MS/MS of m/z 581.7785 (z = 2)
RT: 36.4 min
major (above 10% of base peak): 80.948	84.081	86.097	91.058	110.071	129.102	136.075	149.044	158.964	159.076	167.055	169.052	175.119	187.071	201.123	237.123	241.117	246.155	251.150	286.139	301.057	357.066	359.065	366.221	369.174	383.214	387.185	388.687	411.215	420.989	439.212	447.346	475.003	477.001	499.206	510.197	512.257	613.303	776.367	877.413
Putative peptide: DAVTYTEHAR - 99%
Monoisotopic mass: 1161.5415 Da; Precursor error: +0.9 ppm; Share of listed intensity explained: 55%; Bonds covered: 8 of 9; Neutral mass: 1161.542 Da; Order taken from the database: D1-A2
Ions assigned:
* 110.071 = imm(H)
* 136.075 = imm(Y)
* 159.076 = a2
* 175.119 = y1
* 187.071 = b2
* 201.123 = VT internal
* 246.155 = y2
* 286.139 = b3
* 369.174 = b4-H2O
* 383.214 = y3
* 387.185 = b4
* 388.687 = y6++
* 439.212 = y7++
* 512.257 = y4
* 613.303 = y5
* 776.367 = y6
* 877.413 = y7

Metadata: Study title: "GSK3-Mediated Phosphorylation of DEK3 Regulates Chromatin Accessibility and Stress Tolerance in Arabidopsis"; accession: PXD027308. This one is from Arabidopsis thaliana. Sample details: material: seedling nuclei; time: 10 days old; genotype: DEK3 T313A-GFP (phospho-null); treatment: GFP immunoprecipitation; extract: anti-GFP pull-down of cross-linked nuclear extract. For digestion, trypsin was used. Acquisition details: instrument Q Exactive, fragmentation HCD.